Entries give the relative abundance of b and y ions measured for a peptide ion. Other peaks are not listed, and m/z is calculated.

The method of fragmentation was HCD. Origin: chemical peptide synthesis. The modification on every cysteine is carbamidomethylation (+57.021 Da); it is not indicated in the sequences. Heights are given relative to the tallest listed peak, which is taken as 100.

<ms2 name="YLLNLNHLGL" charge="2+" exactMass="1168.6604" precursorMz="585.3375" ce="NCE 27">
<mass>132.102 189.123 277.155 390.239 434.737 439.266 447.264 504.282 553.309 666.393 780.436 868.468 893.520 981.552 1006.604</mass>
<intensity>8 5 65 6 2 8 11 5 13 15 47 4 100 5 12</intensity>
<annotation>"y1" "y2" "b2" "b3" "b7²⁺" "y4" "y8²⁺" "b4" "y5" "y6" "y7" "b7" "y8" "b8" "y9"</annotation>
</ms2>

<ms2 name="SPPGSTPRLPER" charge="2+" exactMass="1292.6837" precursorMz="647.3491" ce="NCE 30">
<mass>175.119 185.092 282.145 339.166 401.214 514.298 555.307 603.833 893.484 1012.553 1109.606 1119.579</mass>
<intensity>100 59 6 6 15 7 59 63 7 7 41 87</intensity>
<annotation>"y1" "b2" "b3" "b4" "y3" "y4" "y10²⁺" "y11²⁺" "b9" "y9" "y10" "b11"</annotation>
</ms2>

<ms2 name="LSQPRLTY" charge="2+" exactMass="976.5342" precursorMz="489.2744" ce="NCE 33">
<mass>182.081 201.123 283.129 552.314 582.336 649.367 695.420 777.425 796.468 864.457</mass>
<intensity>18 10 3 4 3 100 2 27 5 46</intensity>
<annotation>"y1" "b2" "y2" "y4" "b5" "y5" "b6" "y6" "b7" "y7"</annotation>
</ms2>

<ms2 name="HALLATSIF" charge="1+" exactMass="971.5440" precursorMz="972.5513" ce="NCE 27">
<mass>166.086 209.103 322.187 435.271 506.309 607.356 694.388 807.472</mass>
<intensity>14 53 63 80 100 63 52 64</intensity>
<annotation>"y1" "b2" "b3" "b4" "b5" "b6" "b7" "b8"</annotation>
</ms2>

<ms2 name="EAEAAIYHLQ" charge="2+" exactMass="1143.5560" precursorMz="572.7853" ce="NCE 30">
<mass>147.076 201.087 260.160 330.130 337.187 372.706 397.219 401.167 408.224 472.204 560.283 585.288 673.367 744.404 815.441 944.484 998.494 1015.521</mass>
<intensity>42 81 17 24 6 3 59 8 2 9 100 2 80 84 61 31 4 4</intensity>
<annotation>"y1" "b2" "y2" "b3" "y5²⁺" "y6²⁺" "y3" "b4" "y7²⁺" "b5" "y4" "b6" "y5" "y6" "y7" "y8" "b9" "y9"</annotation>
</ms2>

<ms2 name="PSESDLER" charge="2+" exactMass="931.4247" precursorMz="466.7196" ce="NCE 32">
<mass>175.119 185.092 304.162 314.135 417.246 516.194 532.273 619.305 748.347 835.379</mass>
<intensity>14 16 2 2 18 3 6 27 38 100</intensity>
<annotation>"y1" "b2" "y2" "b3" "y3" "b5" "y4" "y5" "y6" "y7"</annotation>
</ms2>

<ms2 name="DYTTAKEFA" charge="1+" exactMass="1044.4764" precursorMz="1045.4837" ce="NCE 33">
<mass>237.123 279.098 366.166 380.145 481.193 494.261 552.230 565.298 666.346 680.325 767.393 809.368 930.457 956.436</mass>
<intensity>11 88 5 53 13 78 28 25 11 8 5 100 3 20</intensity>
<annotation>"y2" "b2" "y3" "b3" "b4" "y4" "b5" "y5" "y6" "b6" "y7" "b7" "y8" "b8"</annotation>
</ms2>

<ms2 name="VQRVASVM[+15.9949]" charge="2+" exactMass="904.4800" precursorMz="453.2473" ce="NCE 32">
<mass>166.053 228.134 265.122 321.190 384.235 483.304 554.341 641.373 678.360 740.441 806.419</mass>
<intensity>100 3 13 2 11 7 16 45 11 37 10</intensity>
<annotation>"y1" "b2" "y2" "b6²⁺" "b3" "b4" "b5" "b6" "y6" "b7" "y7"</annotation>
</ms2>

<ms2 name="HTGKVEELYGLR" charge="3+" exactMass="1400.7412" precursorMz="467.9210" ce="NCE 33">
<mass>175.119 212.619 239.114 254.648 262.153 288.203 296.135 311.190 326.674 345.224 391.196 424.230 447.738 508.288 523.299 553.814 582.325 621.372 632.848 652.341 750.414 781.384 879.457 894.468 978.525</mass>
<intensity>19 2 20 4 4 4 3 2 5 51 6 8 4 100 2 4 4 43 8 3 29 4 24 1 12</intensity>
<annotation>"y1" "b4²⁺" "b2" "y4²⁺" "b5²⁺" "y2" "b3" "y5²⁺" "b6²⁺" "y3" "b7²⁺" "b4" "b8²⁺" "y4" "b5" "y9²⁺" "y10²⁺" "y5" "y11²⁺" "b6" "y6" "b7" "y7" "b8" "y8"</annotation>
</ms2>

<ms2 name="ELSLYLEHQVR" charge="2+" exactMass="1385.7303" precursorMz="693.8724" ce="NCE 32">
<mass>175.119 243.134 274.187 330.166 391.219 402.246 443.250 472.751 529.293 539.305 572.809 606.313 629.351 668.347 719.397 781.432 944.495 985.499 1057.579 1113.557 1144.611 1212.626 1257.695</mass>
<intensity>15 21 9 25 8 15 5 25 16 53 34 5 9 64 1 87 100 2 25 2 56 2 1</intensity>
<annotation>"y1" "b2" "y2" "b3" "y6²⁺" "y3" "b4" "y7²⁺" "y8²⁺" "y4" "y9²⁺" "b5" "y10²⁺" "y5" "b6" "y6" "y7" "b8" "y8" "b9" "y9" "b10" "y10"</annotation>
</ms2>

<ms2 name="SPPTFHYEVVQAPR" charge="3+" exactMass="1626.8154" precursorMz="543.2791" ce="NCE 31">
<mass>175.119 185.092 272.172 285.672 343.209 471.267 480.217 529.751 549.788 570.336 623.322 669.404 673.846 678.833 722.373 770.899 798.447 961.510 1058.494 1098.569</mass>
<intensity>7 23 9 1 9 20 2 1 18 16 11 12 9 5 100 4 15 17 1 5</intensity>
<annotation>"y1" "b2" "y2" "y5²⁺" "y3" "y4" "b8²⁺" "b9²⁺" "y9²⁺" "y5" "y10²⁺" "y6" "y11²⁺" "b12²⁺" "y12²⁺" "y13²⁺" "y7" "y8" "b9" "y9"</annotation>
</ms2>

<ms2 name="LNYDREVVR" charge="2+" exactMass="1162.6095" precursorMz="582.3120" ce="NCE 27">
<mass>175.119 228.134 274.187 329.703 373.256 387.217 391.198 396.188 445.722 468.749 495.256 502.298 506.225 525.770 658.399 662.326 791.368 890.437 989.505</mass>
<intensity>66 21 7 100 17 3 2 2 3 9 3 8 3 7 3 3 13 16 48</intensity>
<annotation>"y1" "b2" "y2" "y5²⁺" "y3" "y6²⁺" "b3" "b6²⁺" "b7²⁺" "y7²⁺" "b8²⁺" "y4" "b4" "y8²⁺" "y5" "b5" "b6" "b7" "b8"</annotation>
</ms2>

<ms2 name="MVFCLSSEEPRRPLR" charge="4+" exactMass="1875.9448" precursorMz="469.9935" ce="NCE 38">
<mass>175.119 231.116 265.508 271.182 288.203 308.523 380.548 385.256 397.759 409.558 447.253 462.280 500.596 541.357 549.619 570.318 613.834 670.376 738.331 750.391 823.925</mass>
<intensity>32 26 11 3 2 2 4 21 67 15 12 19 20 4 5 22 100 87 2 50 9</intensity>
<annotation>"y1" "b2" "y6³⁺" "y4²⁺" "y2" "y7³⁺" "y9³⁺" "y3" "y6²⁺" "y10³⁺" "y11³⁺" "y7²⁺" "y12³⁺" "y4" "y13³⁺" "y9²⁺" "y10²⁺" "y11²⁺" "b6" "y12²⁺" "y13²⁺"</annotation>
</ms2>